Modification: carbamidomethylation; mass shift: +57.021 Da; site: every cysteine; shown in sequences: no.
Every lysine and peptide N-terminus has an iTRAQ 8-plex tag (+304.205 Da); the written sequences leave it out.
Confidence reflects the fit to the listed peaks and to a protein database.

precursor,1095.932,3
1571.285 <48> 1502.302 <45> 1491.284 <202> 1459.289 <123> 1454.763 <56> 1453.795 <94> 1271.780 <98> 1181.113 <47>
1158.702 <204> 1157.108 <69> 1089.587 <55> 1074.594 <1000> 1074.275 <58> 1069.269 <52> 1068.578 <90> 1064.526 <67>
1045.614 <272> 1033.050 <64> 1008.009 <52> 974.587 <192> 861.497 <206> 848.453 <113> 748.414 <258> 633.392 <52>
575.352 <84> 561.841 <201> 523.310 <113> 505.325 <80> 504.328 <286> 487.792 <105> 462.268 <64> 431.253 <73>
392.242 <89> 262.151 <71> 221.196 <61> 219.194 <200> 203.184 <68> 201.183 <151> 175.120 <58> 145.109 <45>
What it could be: {"SLQDIIAILGM(+15.99)DELSEDDKLTVSR": "99%"}
Modified residues: oxidation on M11
Calculated mass: 3284.7635 Da
Explained intensity: 68%
Bond coverage: 17 of 23
Source protein: ATP synthase subunit beta (atpB, B7FS46)
Protein's organism: Phaeodactylum tricornutum
Neutral mass: 3284.774 Da
Stretches of unproven order: G10-D12, E13-L14, S15-D17, T21-V22
Explained peaks:
175.120 y1 +R
262.151 y2 +S
462.268 y4 +TV
575.352 y5 +L
504.328 y6 2+ +K
561.841 y7 2+ +D
1453.795 y10 +SED
848.453 y12 2+ +EL
1008.009 y15 2+ +GM(+15.99)D
1064.526 y16 2+ +L
392.242 b1 +S
505.325 b2 +L
633.392 b3 +Q
748.414 b4 +D
861.497 b5 +I
974.587 b6 +I
1045.614 b7 +A
1158.702 b8 +I
1271.780 b9 +L
1454.763 b21-NH3 2+
1074.594 parent-CH4SO 3+

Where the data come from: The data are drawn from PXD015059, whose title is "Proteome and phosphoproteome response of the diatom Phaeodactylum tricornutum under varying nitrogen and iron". Sample origin: Phaeodactylum tricornutum. Sample conditions: material: cells. Proteins were cut into peptides with trypsin. Mass spectrometer: LTQ Orbitrap Velos.